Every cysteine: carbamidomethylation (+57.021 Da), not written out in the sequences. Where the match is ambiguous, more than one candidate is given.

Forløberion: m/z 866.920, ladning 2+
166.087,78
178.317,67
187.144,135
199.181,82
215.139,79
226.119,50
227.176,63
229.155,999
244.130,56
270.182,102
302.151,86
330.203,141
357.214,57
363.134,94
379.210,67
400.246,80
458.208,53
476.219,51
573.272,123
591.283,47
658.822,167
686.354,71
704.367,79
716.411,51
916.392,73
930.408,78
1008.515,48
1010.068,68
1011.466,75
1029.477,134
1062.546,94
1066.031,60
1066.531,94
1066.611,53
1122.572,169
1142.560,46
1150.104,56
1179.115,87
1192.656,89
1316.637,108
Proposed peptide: LLTDDQDEVLGGM[+15.9949]TPL [highly likely]
Explained intensity: 56% | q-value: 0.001 | Protein match: N-acetylglucosamine-6-sulfatase (GNS, P15586) | Residues: 52-67 | Species: Homo sapiens | Order taken from the database: T3-E8, G11-M13, P15-L16
What each peak is: 229.16: y2+ | 330.20: y3+ | 187.14: internal-LT-CO | 1029.48: b9+ | 573.27: y6-H2O+ | 270.18: internal-VLG | 363.13: internal-GGM[+15.9949]T | 199.18: a2+ | 215.14: internal-LT | 704.37: y7+ | 930.41: b8+ | 1011.47: b9-H2O+ | 686.35: y7-H2O+ | 227.18: b2+ | 591.28: y6+ | 1142.56: b10+

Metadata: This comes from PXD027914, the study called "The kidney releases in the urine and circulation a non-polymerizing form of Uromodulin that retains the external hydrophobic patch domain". The sample was prepared from Homo sapiens. Experimental condition: method: Orbitrap Fusion Lumos, chymotrypsin digest, EThcD. enzyme=chymotrypsin. The data were collected using HCD fragmentation.